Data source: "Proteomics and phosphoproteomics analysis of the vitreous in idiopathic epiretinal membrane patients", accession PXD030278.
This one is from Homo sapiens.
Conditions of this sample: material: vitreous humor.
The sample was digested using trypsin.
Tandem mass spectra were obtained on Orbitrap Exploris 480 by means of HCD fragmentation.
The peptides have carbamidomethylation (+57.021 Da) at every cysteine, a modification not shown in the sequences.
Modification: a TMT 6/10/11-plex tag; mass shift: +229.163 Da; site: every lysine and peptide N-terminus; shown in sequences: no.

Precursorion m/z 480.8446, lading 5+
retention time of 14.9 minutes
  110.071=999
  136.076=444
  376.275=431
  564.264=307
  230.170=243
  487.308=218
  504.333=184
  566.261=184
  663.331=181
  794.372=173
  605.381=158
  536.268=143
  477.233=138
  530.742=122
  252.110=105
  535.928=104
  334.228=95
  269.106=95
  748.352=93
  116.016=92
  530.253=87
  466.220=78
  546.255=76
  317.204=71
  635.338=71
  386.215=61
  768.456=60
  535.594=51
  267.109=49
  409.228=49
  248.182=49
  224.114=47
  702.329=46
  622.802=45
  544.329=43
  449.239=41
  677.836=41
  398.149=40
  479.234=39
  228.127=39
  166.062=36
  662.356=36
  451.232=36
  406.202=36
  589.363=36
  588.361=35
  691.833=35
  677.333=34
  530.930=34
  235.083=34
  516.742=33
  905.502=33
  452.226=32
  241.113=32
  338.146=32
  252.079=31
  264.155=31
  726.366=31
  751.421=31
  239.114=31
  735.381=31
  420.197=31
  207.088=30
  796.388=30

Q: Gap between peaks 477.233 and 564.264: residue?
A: The gap is 87.031, which matches serine (S), residue mass 87.032.

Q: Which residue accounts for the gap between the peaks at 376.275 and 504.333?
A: The distance between the peaks is 128.058, which fits the residue mass of glutamine (Q), 128.059.

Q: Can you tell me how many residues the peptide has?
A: The peptide has 16 residues.

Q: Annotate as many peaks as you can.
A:
| m/z | ion |
|---|---|
| 110.071 | imm H |
| 136.076 | imm Y |
| 224.114 | internal-HN-28 |
| 230.170 | whole tag |
| 239.114 | internal-HE-28 |
| 241.113 | internal-MH-28 |
| 252.110 | internal-HN |
| 267.109 | internal-HE |
| 269.106 | internal-MH |
| 317.204 | b1 |
| 338.146 | internal-HEA |
| 376.275 | y1 |
| 398.149 | internal-MHE |
| 449.239 | a2 |
| 451.232 | internal-HEAL |
| 466.220 | b6^2 |
| 477.233 | b2 |
| 487.308 | y2-17 |
| 504.333 | y2 |
| 530.742 | b7^2 |
| 536.268 | a3 |
| 546.255 | b3-18 |
| 564.264 | b3 |
| 566.261 | b8^2 |
| 605.381 | y3 |
| 622.802 | b9^2 |
| 635.338 | a4 |
| 662.356 | y9-17^2 |
| 663.331 | b4 |
| 735.381 | y10^2 |
| 748.352 | b11^2 |
| 751.421 | y4-17 |
| 794.372 | b5 |
| 905.502 | y5 |

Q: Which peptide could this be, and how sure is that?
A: SCSVMHEALHNHYTQK, near certain, 99%

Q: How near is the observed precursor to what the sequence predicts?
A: Calc. m/z 480.8449, error -0.6 ppm.

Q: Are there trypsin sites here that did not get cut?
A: No missed sites.

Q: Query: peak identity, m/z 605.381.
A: m/z 605.381, ion y3, the last 3 residues (TQK), charge 1+.

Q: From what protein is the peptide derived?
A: Immunoglobulin gamma-1 heavy chain (P0DOX5), residues 426 to 441; it is shared, with other genes numbering 3.